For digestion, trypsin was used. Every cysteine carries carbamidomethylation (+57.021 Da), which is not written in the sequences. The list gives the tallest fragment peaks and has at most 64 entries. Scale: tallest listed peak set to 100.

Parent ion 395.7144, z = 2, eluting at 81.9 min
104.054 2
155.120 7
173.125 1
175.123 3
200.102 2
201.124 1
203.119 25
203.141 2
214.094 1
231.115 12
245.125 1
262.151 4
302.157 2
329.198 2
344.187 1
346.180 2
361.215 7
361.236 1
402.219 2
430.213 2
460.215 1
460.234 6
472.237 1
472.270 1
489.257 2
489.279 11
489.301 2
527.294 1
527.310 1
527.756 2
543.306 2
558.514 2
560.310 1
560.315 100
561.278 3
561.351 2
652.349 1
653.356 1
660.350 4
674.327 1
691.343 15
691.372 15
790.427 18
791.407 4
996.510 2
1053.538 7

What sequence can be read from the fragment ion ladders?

The precursor at m/z 395.7144, charge 2+, has a neutral mass of 789.414 Da.

For the y series, read from the C-terminus and start from water plus a proton (19.018):
y2 262.151: +243.133 = a gap, perhaps D + K, or R + S
y3 361.215: +99.064 = V
y4 489.279: +128.064 = Q
y5 560.315: +71.036 = A
y6 691.343: +131.028 = M
Between the last y ion and the whole peptide (MH+): 99.08 = V

From the N-terminus, the b series, with one proton (1.007) as its origin:
b2 231.115: +230.108 = a gap, perhaps E + T, or M + V
b3 302.157: +71.042 = A
b4 430.213: +128.056 = Q
Final b -> MH+ less water: 342.20 = a gap, perhaps R + W

Putting the steps together: VMAQV<gap 243.133>. This is not a full sequence.

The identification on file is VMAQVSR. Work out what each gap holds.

243.133 Da is SR, whose residues add up to 243.133.
Total: 789.417 Da calculated, 789.414 Da from the precursor.

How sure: 98%
Matched peaks: 104.05 -> imm M; 200.10 -> int AQ; 203.12 -> a2; 231.12 -> b2; 245.13 -> y2-NH3; 262.15 -> y2; 302.16 -> b3; 344.19 -> y3-NH3; 346.18 -> y6++; 361.22 -> y3; 402.22 -> a4; 430.21 -> b4; 489.28 -> y4; 560.32 -> y5; 674.33 -> y6-NH3; 691.34 -> y6; 790.43 -> prec